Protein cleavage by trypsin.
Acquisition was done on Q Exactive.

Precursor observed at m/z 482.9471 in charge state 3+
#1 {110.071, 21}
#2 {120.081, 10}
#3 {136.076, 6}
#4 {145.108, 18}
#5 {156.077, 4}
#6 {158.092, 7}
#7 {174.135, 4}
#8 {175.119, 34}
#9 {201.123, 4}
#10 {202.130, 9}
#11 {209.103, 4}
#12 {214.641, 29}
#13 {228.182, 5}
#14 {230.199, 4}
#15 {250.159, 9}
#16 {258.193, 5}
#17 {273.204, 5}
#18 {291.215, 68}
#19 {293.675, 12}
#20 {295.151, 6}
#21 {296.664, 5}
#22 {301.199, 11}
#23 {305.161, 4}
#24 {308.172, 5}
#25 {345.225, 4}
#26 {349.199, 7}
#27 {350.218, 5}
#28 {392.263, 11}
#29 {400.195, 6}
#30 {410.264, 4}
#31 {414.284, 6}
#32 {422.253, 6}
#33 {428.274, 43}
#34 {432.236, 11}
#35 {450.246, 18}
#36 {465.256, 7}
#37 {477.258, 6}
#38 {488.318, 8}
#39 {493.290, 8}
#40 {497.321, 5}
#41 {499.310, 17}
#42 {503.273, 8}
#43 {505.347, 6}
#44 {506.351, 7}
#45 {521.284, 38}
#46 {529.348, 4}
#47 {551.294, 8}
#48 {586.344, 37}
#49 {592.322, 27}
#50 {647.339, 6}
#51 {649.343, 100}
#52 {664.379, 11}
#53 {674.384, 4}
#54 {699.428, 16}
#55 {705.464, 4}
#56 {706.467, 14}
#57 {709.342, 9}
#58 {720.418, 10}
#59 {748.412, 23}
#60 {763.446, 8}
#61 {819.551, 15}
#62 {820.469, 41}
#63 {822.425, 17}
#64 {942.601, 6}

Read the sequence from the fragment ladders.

The precursor ion (m/z 482.9471, charge 3+) has a neutral mass of 1445.819 Da.

Take water plus a proton (19.018) as the start and read the y series from the C-terminus:
y1 291.215: +272.197 = K(+144.10)
y2 428.274: +137.059 = H
y3 499.310: +71.036 = A
y4 586.344: +87.034 = S
y5 699.428: +113.084 = L/I
What remains between the final y ion and the whole peptide (MH+)? 747.40 = unidentified residues

b series read N-terminus first; origin at a proton (1.007):
b1 202.130: +201.123 = G with the terminal +144.10
b2 349.199: +147.069 = F
b3 450.246: +101.047 = T
b4 521.284: +71.038 = A
b5 592.322: +71.038 = A
b6 649.343: +57.021 = G
b7 748.412: +99.069 = V

For the matched peptide, (+144.10)-GFTAAGVLSAHK(+144.10), the calculated mass is 1445.823 Da. These steps cannot tell L from I.

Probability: 99%
Interpreted peaks: 110.071 [immonium H], 120.081 [immonium F], 145.108 [whole tag], 174.135 [a1], 201.123 [int. LS], 202.130 [b1], 209.103 [int. AH], 214.641 [y2(2+)], 250.159 [y3(2+)], 273.204 [y1-H2O], 291.215 [y1], 293.675 [y4(2+)], 349.199 [b2], 350.218 [y5(2+)], 410.264 [y2-H2O], 422.253 [a3], 428.274 [y2], 432.236 [b3-H2O], 450.246 [b3], 493.290 [a4], 499.310 [y3], 503.273 [b4-H2O], 521.284 [b4], 586.344 [y4], 592.322 [b5], 649.343 [b6], 699.428 [y5], 720.418 [a7], 748.412 [b7]